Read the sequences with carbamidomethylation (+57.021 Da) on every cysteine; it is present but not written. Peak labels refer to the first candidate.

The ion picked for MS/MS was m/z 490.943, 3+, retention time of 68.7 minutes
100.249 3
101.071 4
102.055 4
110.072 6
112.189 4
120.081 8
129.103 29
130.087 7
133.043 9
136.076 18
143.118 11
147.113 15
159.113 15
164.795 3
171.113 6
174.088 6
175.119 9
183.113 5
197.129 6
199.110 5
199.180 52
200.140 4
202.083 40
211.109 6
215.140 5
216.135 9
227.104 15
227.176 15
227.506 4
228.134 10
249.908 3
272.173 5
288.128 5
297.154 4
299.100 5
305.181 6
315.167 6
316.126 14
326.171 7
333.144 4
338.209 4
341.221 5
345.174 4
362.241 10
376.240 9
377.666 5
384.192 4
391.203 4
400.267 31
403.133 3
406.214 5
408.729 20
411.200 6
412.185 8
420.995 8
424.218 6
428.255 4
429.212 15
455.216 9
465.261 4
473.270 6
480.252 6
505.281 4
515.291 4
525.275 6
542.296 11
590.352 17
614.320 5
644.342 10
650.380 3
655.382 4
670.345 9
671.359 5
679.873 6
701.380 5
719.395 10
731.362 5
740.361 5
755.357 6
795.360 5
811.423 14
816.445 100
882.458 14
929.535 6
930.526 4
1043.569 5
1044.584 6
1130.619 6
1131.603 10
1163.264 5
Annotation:
| m/z | ion |
|---|---|
| 102.055 | imm. E |
| 129.103 | y1-18 |
| 130.087 | y1-17 |
| 147.113 | y1 |
| 199.180 | a2 |
| 227.176 | b2 |
| 315.167 | internal LNS |
| 316.126 | internal NSN |
| 326.171 | internal PEV |
| 341.221 | b3 |
| 362.241 | y3 |
| 408.729 | y7(2+) |
| 428.255 | b4 |
| 429.212 | internal LNSN |
| 455.216 | internal PEVE |
| 465.261 | y8(2+) |
| 473.270 | y4-18 |
| 525.275 | b5-17 |
| 542.296 | b5 |
| 590.352 | y5 |
| 614.320 | y11-17(2+) |
| 655.382 | b6 |
| 670.345 | internal PEVESK |
| 701.380 | y6-18 |
| 719.395 | y6 |
| 816.445 | y7 |
| 929.535 | y8 |
| 1043.569 | y9 |
| 1130.619 | y10 |
Leading candidate: ILNSNLPEVESKK 99%
Bonds covered: 9 of 12
Taxon: Saccharomyces cerevisiae

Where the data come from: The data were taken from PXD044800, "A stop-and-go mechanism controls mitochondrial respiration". Biological source: Saccharomyces cerevisiae. Conditions of this sample: material: mitochondria. The digest was prepared with trypsin. For these measurements the instrument was Orbitrap Exploris 480.